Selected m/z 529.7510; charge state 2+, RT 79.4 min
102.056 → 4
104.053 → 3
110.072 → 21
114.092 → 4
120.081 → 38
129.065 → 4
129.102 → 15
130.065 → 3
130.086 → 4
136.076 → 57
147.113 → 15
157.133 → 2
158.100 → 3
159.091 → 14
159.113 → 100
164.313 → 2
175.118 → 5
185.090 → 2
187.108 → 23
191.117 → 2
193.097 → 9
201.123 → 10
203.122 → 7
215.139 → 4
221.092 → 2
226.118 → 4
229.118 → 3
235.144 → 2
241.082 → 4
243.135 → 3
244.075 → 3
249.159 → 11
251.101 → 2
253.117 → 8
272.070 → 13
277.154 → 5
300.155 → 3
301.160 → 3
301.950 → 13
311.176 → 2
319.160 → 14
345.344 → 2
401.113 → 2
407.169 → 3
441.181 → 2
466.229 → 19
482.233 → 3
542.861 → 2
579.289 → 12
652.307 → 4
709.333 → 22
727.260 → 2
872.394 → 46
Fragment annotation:
- y1 +K, 147.113
- y3 +GD, 319.160
- y4 +F, 466.229
- y5 +W, 652.307
- y6 +G, 709.333
- y7 +Y, 872.394
- b2 +SV, 187.108
- y1-H2O, 129.102
- y1-NH3, 130.086
- a2, 159.113
- internal-YG-CO, 193.097
- internal-YG, 221.092
- internal-YGW, 407.169
- imm F, 120.081
- imm Y, 136.076
- imm W, 159.091
Peptide: SVYGWFGDK
Reliability: 99%
Modified residues: none
Cleavages seen: 6 of 8
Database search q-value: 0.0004
Neutral mass: 1057.487 Da
Stretches of unproven order: S1-V2, G7-D8

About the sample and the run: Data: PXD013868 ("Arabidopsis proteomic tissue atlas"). The biological material was derived from Arabidopsis thaliana. The sample: strain: Columbia-0; genotype: wild type. Peptides were produced with trypsin as the protease. The instrument was Q Exactive HF, and the fragmentation method was HCD.